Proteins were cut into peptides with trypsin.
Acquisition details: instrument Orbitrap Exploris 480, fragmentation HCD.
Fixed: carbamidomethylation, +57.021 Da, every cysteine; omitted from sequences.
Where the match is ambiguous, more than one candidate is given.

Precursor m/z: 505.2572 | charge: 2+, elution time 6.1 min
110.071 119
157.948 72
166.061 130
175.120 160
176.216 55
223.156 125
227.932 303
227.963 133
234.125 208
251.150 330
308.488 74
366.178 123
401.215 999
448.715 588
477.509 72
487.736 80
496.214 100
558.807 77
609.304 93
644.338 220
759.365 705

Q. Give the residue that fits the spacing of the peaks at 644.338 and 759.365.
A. A difference of 115.027 is observed; it matches aspartate (D), residue mass 115.027.

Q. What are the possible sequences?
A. LHDKDPER - high

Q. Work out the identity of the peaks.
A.
110.071,immonium H
175.120,y1
223.156,a2
251.150,b2
366.178,b3
401.215,y3
448.715,y7++
496.214,HDKD internal
609.304,b5
644.338,y5
759.365,y6

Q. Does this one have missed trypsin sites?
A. The peptide has 1, after K4.